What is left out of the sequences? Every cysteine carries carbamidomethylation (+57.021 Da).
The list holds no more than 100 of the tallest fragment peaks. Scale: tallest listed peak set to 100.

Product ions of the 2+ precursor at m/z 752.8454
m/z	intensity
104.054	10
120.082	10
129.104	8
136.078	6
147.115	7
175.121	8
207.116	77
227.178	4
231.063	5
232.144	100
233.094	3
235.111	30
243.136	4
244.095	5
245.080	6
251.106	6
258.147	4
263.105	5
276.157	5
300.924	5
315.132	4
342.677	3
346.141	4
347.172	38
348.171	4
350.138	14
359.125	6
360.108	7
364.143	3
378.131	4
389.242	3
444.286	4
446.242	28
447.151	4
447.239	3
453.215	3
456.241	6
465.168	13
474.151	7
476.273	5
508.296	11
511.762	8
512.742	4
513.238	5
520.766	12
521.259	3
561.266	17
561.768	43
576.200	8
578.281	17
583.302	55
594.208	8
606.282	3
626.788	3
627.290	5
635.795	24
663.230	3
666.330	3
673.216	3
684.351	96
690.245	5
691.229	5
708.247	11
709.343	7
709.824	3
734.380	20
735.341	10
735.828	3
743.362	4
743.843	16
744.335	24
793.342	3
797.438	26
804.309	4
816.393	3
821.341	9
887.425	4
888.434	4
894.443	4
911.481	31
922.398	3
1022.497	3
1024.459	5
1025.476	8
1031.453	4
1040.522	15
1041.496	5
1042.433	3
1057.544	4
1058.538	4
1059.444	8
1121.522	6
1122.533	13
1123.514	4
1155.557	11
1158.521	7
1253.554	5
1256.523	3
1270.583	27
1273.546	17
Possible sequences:
* SFDDENITHVDGR: 99%
Theoretical neutral mass: 1503.6590 Da | Precursor mass error: +11.5 ppm | Bonds covered: 11 of 12 | Protein's organism: Carnobacterium divergens | Measured neutral mass: 1503.676 Da
Fragment matches:
ion	m/z
y2	232.144
y6	684.351
a2	207.116
y5	583.302
y3	347.172
y8	911.481
b2	235.111
y4	446.242
y11	1270.583
y7	797.438
y11 2+	635.795
p-NH3 2+	744.335
y10 2+	578.281
b11	1273.546
p-H2O 2+	743.843
y9	1040.522
b3	350.138
b4	465.168
y9 2+	520.766
y10	1155.557
imm F	120.082
b7	821.341
b9	1059.444
y1	175.121
b5-H2O	576.200
y9-H2O 2+	511.762
b5	594.208
internal-DDEN	474.151
internal-DDE	360.108
b10	1158.521
internal-DE	245.080
y8 2+	456.241
internal-DEN	359.125
y11-NH3	1253.554
b6-NH3	691.229
b6-H2O	690.245
internal-EN	244.095
internal-DD	231.063
internal-FD	263.105
b7-NH3	804.309
a9	1031.453
y8-H2O 2+	447.239
a7	793.342
y11-H2O 2+	626.788
b11-NH3	1256.523
y6 2+	342.677
b8	922.398
b9-NH3	1042.433
internal-THVD	453.215

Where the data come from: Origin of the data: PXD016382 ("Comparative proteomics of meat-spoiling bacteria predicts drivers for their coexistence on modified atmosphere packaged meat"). Sample conditions: material: bacterial cells; medium: meat simulation medium; time: exponential growth phase. Protein cleavage by trypsin. Note that the data were acquired on Q Exactive HF-X with HCD fragmentation.